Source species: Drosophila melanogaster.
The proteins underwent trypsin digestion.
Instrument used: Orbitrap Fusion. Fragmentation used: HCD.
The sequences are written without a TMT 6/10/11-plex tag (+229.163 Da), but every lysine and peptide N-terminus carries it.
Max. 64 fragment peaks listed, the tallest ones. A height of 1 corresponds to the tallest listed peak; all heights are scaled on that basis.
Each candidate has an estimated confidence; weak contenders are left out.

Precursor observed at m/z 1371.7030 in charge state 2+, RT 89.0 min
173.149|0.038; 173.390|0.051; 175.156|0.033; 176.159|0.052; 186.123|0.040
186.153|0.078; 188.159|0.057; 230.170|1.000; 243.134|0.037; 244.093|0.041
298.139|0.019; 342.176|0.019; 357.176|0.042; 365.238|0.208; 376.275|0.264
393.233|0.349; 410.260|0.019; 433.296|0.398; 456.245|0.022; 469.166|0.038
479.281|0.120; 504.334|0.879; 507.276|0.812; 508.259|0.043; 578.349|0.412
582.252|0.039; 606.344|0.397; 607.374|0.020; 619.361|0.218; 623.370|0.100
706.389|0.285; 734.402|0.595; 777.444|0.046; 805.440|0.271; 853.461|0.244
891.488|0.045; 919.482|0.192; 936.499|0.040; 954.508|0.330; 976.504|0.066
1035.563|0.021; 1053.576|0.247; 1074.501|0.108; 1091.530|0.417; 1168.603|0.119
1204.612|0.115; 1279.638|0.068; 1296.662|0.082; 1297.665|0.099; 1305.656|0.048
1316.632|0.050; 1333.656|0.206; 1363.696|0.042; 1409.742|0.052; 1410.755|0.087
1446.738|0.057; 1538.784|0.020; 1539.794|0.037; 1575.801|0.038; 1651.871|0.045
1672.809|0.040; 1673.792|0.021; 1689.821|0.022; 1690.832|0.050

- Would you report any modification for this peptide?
  No, none to report.

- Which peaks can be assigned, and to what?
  [(230.170, "whole tag"), (243.134, "int(LE)"), (244.093, "int(QD)"), (342.176, "int(NVQ)"), (357.176, "int(IQD)"), (365.238, "a1+"), (376.275, "y1+"), (393.233, "b1+"), (433.296, "y2+"), (456.245, "int(IQDV)"), (479.281, "a2+"), (504.334, "y3+"), (507.276, "b2+"), (578.349, "a3+"), (606.344, "b3+"), (619.361, "y4+"), (706.389, "y5+"), (734.402, "b4+"), (777.444, "a5+"), (805.440, "b5+"), (853.461, "y6+"), (891.488, "a6+"), (919.482, "b6+"), (936.499, "y7-H2O+"), (954.508, "y7+"), (976.504, "b7+"), (1035.563, "y8-H2O+"), (1053.576, "y8+"), (1074.501, "b8-NH3+"), (1091.530, "b8+"), (1168.603, "y9+"), (1204.612, "b9+"), (1279.638, "y10-NH3+"), (1296.662, "y10+"), (1297.665, "y10+ iso1"), (1305.656, "a10+"), (1316.632, "b10-NH3+"), (1333.656, "b10+"), (1409.742, "y11+"), (1410.755, "y11+ iso1"), (1446.738, "b11+"), (1538.784, "y12+"), (1651.871, "y13+"), (1672.809, "b13-NH3+"), (1689.821, "b13+")]

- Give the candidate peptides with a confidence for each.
  YNVQANGDLEIQDVTFSDAGK - 0.99

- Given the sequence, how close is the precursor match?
  0.0 ppm, based on a calculated m/z of 1371.7030.

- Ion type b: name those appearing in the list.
  b1, b2, b3, b4, b5, b6, b7, b8, b9, b10, b11 and b13.